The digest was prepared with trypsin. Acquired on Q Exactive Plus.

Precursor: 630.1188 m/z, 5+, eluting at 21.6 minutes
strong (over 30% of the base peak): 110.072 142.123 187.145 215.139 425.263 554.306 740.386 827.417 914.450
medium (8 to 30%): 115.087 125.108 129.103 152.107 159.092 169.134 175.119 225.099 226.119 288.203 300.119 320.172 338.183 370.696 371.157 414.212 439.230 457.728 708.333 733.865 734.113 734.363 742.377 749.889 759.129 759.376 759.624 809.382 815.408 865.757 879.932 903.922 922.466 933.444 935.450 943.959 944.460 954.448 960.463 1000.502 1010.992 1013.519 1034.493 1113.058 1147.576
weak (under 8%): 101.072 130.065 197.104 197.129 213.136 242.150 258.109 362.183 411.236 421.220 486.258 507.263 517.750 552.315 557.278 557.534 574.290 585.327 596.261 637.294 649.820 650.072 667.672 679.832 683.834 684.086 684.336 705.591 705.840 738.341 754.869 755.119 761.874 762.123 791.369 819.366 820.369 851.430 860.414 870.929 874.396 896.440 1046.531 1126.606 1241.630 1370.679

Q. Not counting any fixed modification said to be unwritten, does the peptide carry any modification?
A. No modifications to list.

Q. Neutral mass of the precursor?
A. Multiplying (m/z − 1.00728) by 5 gives a neutral mass of 3145.558 Da.

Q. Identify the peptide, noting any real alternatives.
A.
1. LTLSHPSDAPQIQEMKEDLVSSWEHIR [confident]

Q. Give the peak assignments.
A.
y7: 914.450
a2: 187.145
y4: 554.306
y6: 827.417
Imm-H: 110.072
b2: 215.139
y3: 425.263
y5: 740.386
Imm-W: 159.092
y7^2: 457.728
y22^3: 865.757
internal PQ: 226.119
y1: 175.119
y8: 1013.519
y15-NH3^2: 935.450
y6^2: 414.212
internal LSH: 338.183
b9: 922.466
b18^2: 1010.992
y15^2 iso1: 944.460
y16^2: 1000.502
y5^2: 370.696
internal SH: 225.099
y18^2: 1113.058
b11: 1147.576
y2: 288.203
internal PSDA: 371.157
y15^2: 943.959
internal LSH-H2O: 320.172
y14^2: 879.932
internal TLSH: 439.230
y12^2: 749.889
y18^3: 742.377
y13^2: 815.408
internal PSD: 300.119
y10: 1241.630
y9: 1126.606
y3^2: 213.136
y11: 1370.679
y8^2: 507.263
internal SH-CO: 197.104
y7-H2O: 896.440
internal KEDL: 486.258
Imm-Q: 101.072
internal QI: 242.150
b2-H2O: 197.129
b11^2: 574.290
y5-NH3^2: 362.183
internal QE: 258.109
y14-H2O^2: 870.929
b5: 552.315
b8: 851.430

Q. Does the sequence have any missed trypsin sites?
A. After K16; 1 in total.

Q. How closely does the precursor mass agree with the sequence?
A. The calculated value is m/z 630.1173, and the resulting error is +2.3 ppm.

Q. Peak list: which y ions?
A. y1, y2, y3, y4, y5, y6, y7, y8, y9, y10, y11, y12, y13, y14, y15, y16, y18 and y22.